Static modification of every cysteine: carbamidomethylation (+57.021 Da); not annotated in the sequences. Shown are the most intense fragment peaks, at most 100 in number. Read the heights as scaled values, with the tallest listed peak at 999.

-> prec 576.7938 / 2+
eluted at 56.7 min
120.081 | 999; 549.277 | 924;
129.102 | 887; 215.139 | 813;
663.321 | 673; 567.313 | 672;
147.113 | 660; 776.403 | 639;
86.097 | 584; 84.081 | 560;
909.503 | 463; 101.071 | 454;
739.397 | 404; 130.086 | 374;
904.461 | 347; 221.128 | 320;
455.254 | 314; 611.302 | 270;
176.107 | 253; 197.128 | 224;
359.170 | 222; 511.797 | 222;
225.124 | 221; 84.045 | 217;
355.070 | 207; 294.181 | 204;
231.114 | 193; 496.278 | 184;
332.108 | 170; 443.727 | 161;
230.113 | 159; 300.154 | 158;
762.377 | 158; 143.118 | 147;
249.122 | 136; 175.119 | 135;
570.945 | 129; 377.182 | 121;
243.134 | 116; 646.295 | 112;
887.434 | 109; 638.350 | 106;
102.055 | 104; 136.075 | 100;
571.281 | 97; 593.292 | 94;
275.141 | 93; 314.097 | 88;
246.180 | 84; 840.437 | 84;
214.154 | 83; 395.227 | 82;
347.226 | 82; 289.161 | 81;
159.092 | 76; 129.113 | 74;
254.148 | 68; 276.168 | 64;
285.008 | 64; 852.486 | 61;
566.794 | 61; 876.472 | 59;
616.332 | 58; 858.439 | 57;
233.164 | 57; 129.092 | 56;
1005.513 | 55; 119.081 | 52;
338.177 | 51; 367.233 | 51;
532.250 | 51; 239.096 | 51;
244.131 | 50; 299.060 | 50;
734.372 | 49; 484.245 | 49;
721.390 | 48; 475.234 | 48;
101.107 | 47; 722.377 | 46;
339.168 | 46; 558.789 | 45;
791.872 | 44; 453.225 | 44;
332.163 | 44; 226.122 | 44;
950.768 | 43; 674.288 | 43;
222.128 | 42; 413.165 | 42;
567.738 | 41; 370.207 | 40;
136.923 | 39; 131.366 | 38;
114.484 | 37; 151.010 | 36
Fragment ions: y1 175.119, y2 289.161, y4 549.277, y4²⁺ 275.141, y5 663.321, y5²⁺ 332.163, y6 776.403, y7 904.461, y8 1005.513, b2 249.122, b3 377.182, y4-NH3 532.250, y5-NH3 646.295, y7-NH3 887.434, b2-H2O 231.114, b3-H2O 359.170, a2 221.128, imm(Q-NH3) 84.045, imm(L/I) 86.097, imm(Q) 101.071, imm(F) 120.081, imm(R) 129.113, imm(Y) 136.075
Peptide: FTQLNPYNR 99%
Mods: none | Formula: C52H77N15O15 | Calculated mass: 1151.5724 Da | Bond coverage: 7 of 8 | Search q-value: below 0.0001 | Measured neutral mass: 1151.573 Da | Order not fixed by the main ion series: P6-Y7
Looks chimeric with: ELGLKDTTFK, charge 2, m/z 576.32; its peaks: y1 147.113, b2 243.134, y2 294.181, b3 300.154, y3 395.227, y4 496.278, y5 611.302, y6 739.397, y7 852.486, y8 909.503

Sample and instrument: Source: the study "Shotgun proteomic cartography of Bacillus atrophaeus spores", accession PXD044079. Derived from Bacillus atrophaeus ATCC 9372. Conditions of this sample: strain: ATCC 9372; material: spores; extract: SDS-PAGE single band, trypsin digest. The peptides come from proteins digested with trypsin. Mass spectrometer: Q Exactive HF.